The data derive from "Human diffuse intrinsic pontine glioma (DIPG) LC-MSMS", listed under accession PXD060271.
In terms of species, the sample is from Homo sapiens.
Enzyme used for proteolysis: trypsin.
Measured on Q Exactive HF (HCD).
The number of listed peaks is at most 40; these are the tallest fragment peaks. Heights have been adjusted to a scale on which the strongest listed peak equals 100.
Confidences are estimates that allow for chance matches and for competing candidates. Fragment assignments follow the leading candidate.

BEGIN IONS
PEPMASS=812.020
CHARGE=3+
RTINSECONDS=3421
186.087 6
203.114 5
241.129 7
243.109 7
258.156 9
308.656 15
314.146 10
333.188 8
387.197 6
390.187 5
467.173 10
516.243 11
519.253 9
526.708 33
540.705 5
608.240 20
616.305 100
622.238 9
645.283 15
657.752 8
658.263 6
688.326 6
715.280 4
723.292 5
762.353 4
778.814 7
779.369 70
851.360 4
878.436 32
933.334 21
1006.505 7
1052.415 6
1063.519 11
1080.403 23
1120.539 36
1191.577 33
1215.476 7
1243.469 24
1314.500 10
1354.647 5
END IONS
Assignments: 333.19 is y3; 519.25 is y5; 616.31 is y6; 308.66 is y6²⁺; 779.37 is y7; 390.19 is y7²⁺; 878.44 is y8; 1006.51 is y9; 1063.52 is y10; 1120.54 is y11; 1191.58 is y12; 1354.65 is y13; 258.16 is b2; 387.20 is b3; 516.24 is b4; 645.28 is b5; 933.33 is b7; 467.17 is b7²⁺; 1080.40 is b8; 540.71 is b8²⁺; 1243.47 is b9; 622.24 is b9²⁺; 1314.50 is b10; 657.75 is b10²⁺; 778.81 is b13²⁺; 241.13 is b2-NH3; 1052.42 is a8; 1215.48 is a9; 186.09 is int(GQ); 243.11 is int(GGQ); 314.15 is int(AGGQ)
Putative peptide: TREEEC[Trioxidation]HFYAGGQVYPGEASR
Match confidence: 85%
Mods: trioxidation on C6
Monoisotopic mass: 2433.0292 Da
Matched intensity: 86%
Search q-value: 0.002
Source protein: Peroxiredoxin-4 (PRDX4, Q13162)
Residues: 46-66
Observed mass: 2433.038 Da
Stretches of unproven order: T1-R2, C6-H7, G17-E18, A19-R21